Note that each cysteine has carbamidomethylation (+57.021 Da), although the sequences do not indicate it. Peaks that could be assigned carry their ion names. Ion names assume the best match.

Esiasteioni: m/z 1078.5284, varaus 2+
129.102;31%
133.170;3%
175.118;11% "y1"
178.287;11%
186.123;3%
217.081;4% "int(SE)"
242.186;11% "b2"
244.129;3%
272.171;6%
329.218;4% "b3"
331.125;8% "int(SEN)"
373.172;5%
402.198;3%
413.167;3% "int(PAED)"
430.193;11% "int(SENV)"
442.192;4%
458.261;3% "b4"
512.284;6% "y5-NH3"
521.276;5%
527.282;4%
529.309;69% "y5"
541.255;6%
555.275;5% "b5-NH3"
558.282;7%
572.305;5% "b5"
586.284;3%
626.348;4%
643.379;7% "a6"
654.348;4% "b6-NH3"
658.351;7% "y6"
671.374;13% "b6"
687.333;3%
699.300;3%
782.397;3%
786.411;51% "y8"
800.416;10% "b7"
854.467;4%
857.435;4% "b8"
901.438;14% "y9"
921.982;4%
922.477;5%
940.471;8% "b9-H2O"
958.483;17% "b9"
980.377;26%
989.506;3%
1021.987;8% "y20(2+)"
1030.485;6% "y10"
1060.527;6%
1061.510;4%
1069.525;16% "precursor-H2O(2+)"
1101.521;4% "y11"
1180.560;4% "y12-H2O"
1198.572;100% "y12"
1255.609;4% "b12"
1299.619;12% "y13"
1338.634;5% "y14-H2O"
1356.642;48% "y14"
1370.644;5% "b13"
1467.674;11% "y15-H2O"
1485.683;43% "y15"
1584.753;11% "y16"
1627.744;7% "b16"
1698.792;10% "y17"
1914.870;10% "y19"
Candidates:
#1 IKSENVEGTPAEDGAEPGSLR	99%
Modifications: none | Chemical formula: C89H146N26O36 | Precursor error: +1.4 ppm | Source protein: DNA topoisomerase 2-alpha (Top2a, Q01320) | Protein positions: 1237-1257 | Protein's organism: Mus musculus

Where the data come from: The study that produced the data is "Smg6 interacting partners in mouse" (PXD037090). Biological source: Mus musculus. Sample conditions: material: chromatoid body from testis; genotype: Smg6 germ-cell conditional knockout (Ngn3-Cre); extract: DDX4 immunoprecipitation (chromatoid body isolation). Digested with trypsin. The measurements used LTQ Orbitrap Elite as the mass spectrometer and HCD for fragmentation.